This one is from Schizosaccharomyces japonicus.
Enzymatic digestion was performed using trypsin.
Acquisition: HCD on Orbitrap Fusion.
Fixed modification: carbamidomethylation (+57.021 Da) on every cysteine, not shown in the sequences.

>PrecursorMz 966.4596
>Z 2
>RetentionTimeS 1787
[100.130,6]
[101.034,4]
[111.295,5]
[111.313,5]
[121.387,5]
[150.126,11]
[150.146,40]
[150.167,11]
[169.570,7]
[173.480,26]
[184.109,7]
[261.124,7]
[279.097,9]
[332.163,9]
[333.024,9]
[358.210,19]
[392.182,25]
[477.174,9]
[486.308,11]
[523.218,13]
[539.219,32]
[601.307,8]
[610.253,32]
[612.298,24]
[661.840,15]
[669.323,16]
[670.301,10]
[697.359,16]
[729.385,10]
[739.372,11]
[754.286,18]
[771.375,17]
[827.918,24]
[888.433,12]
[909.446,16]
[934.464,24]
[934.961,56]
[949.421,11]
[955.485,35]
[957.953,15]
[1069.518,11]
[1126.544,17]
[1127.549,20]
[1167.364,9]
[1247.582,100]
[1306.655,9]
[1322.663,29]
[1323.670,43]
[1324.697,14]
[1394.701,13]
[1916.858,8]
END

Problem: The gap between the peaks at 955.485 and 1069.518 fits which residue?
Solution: The match is asparagine (N): gap 114.033, residue mass 114.043.

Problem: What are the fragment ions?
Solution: 279.097 -> b2 | 332.163 -> int LM[+15.9949]A | 358.210 -> y3 | 392.182 -> b3 | 486.308 -> y4 | 539.219 -> b4 | 610.253 -> b5 | 661.840 -> y13(2+) | 697.359 -> y14(2+) | 729.385 -> y7 | 934.464 -> p-64(2+) | 955.485 -> y9 | 957.953 -> p-17(2+) | 1069.518 -> y10 | 1126.544 -> y11 | 1127.549 -> y11 M+1 | 1322.663 -> y13 | 1323.670 -> y13 M+1

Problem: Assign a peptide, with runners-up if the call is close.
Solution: DYLM[+15.9949]APVGNPEGADKPNK - near certain

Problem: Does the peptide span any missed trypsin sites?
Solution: None.